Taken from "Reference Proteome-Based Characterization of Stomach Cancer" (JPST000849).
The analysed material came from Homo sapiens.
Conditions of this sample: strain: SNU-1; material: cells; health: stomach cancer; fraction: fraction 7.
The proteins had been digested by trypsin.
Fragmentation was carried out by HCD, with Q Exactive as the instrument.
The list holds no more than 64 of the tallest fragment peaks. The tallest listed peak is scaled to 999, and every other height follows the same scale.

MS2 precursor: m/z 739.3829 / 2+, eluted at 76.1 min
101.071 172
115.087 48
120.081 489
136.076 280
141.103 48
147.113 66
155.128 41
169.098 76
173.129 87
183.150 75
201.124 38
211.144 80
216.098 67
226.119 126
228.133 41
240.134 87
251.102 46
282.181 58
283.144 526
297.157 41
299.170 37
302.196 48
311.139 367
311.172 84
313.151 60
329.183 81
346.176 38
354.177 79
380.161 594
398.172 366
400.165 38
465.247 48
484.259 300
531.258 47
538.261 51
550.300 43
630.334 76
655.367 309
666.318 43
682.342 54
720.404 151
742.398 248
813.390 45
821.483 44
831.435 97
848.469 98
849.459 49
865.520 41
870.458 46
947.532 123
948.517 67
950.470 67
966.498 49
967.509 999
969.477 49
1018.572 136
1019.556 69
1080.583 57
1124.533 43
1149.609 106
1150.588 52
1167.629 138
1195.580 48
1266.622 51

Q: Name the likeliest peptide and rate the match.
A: FYSLPQSPQQFK[Label:13C(6)15N(2)] (confident)

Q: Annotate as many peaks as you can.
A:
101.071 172 imm(Q)
115.087 48 none
120.081 489 imm(F)
136.076 280 imm(Y)
141.103 48 none
147.113 66 none
155.128 41 y1
169.098 76 none
173.129 87 int. SL-CO
183.150 75 int. LP-CO
201.124 38 int. SL
211.144 80 int. LP
216.098 67 int. QS
226.119 126 int. PQ
228.133 41 none
240.134 87 none
251.102 46 int. YS
282.181 58 none
283.144 526 a2
297.157 41 none
299.170 37 none
302.196 48 y2
311.139 367 b2
311.172 84 none
313.151 60 int. PQS
329.183 81 none
346.176 38 none
354.177 79 int. PQQ
380.161 594 b3-H2O
398.172 366 b3
400.165 38 none
465.247 48 none
484.259 300 y8++
531.258 47 none
538.261 51 int. PQSPQ
550.300 43 none
630.334 76 none
655.367 309 y5
666.318 43 int. PQSPQQ
682.342 54 none
720.404 151 none
742.398 248 y6
813.390 45 none
821.483 44 none
831.435 97 none
848.469 98 none
849.459 49 none
865.520 41 none
870.458 46 y7
947.532 123 none
948.517 67 none
950.470 67 none
966.498 49 none
967.509 999 y8
969.477 49 none
1018.572 136 none
1019.556 69 none
1080.583 57 none
1124.533 43 none
1149.609 106 y10-H2O
1150.588 52 none
1167.629 138 y10
1195.580 48 none
1266.622 51 none

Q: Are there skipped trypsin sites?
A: The peptide contains none.

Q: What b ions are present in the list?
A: b2 and b3.